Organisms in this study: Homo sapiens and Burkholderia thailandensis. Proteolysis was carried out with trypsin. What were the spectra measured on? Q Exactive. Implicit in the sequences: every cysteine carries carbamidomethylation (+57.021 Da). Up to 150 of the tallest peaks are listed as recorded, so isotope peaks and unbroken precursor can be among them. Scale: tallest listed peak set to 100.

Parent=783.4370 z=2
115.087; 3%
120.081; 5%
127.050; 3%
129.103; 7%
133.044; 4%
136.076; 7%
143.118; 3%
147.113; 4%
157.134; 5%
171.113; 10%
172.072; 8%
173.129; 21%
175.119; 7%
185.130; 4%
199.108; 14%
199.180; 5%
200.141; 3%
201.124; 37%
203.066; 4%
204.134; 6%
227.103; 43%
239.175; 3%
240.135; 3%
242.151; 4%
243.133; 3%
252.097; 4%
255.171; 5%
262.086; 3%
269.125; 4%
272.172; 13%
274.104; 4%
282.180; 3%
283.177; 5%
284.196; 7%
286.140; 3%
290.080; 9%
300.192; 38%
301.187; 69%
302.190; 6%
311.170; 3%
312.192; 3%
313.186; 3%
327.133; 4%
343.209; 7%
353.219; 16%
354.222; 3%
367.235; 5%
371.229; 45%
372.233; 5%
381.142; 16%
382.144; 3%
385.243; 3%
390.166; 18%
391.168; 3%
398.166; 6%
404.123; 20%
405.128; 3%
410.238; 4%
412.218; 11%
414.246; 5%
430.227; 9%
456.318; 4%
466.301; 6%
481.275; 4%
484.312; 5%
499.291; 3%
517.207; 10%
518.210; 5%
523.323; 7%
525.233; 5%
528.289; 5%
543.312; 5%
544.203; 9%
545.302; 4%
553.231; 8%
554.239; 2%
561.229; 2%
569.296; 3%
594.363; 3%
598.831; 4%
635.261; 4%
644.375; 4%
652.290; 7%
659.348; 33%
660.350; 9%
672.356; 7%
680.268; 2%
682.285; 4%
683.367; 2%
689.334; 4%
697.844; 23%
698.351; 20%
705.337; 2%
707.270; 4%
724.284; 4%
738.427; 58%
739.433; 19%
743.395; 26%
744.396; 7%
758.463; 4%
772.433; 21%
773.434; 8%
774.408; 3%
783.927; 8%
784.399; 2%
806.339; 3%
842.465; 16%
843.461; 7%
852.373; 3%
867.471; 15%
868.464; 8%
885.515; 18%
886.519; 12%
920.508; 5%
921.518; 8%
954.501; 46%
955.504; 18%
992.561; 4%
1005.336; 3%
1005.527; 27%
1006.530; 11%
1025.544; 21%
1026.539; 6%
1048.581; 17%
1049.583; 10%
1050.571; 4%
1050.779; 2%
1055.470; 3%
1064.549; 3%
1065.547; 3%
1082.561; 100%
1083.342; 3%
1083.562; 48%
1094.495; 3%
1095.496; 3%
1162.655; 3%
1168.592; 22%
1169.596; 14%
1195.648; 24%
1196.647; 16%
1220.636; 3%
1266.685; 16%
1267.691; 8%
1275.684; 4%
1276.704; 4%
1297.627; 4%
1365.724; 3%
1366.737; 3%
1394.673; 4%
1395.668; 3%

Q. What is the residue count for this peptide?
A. The peptide is 16 residues long.

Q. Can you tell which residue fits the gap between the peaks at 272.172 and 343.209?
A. The gap amounts to 71.037; the matching residue is alanine (A) at residue mass 71.037.

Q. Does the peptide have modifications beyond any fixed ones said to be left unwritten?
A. No, there is none to report.

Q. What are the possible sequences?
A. SIVALGASEPLNAAPR
Confidence in the match: confident

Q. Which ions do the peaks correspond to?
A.
143.12,int(VA-CO)
157.13,int(AL-CO)
171.11,int(VA)
173.13,a_2
175.12,y_1
185.13,int(AL)
199.11,int(EP-CO)
201.12,b_2
227.10,int(EP)
240.14,int(AAP)
242.15,int(ALG)
272.17,y_2
282.18,b_3-H2O
284.20,int(IVA)
300.19,b_3
313.19,int(ALGA)
343.21,y_3
353.22,b_4-H2O
354.22,b_4-H2O M+1
371.23,b_4
372.23,b_4 M+1
414.25,y_4
456.32,a_5
466.30,b_5-H2O
484.31,b_5
523.32,b_6-H2O
528.29,y_5
594.36,b_7-H2O
738.43,y_7
739.43,y_7 M+1
867.47,y_8
954.50,y_9
955.50,y_9 M+1
1025.54,y_10
1026.54,y_10 M+1
1064.55,y_11-H2O
1065.55,y_11-H2O M+1
1082.56,y_11
1083.56,y_11 M+1
1195.65,y_12
1196.65,y_12 M+1
1266.69,y_13
1267.69,y_13 M+1

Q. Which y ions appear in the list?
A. y1, y2, y3, y4, y5, y7, y8, y9, y10, y11, y12 and y13.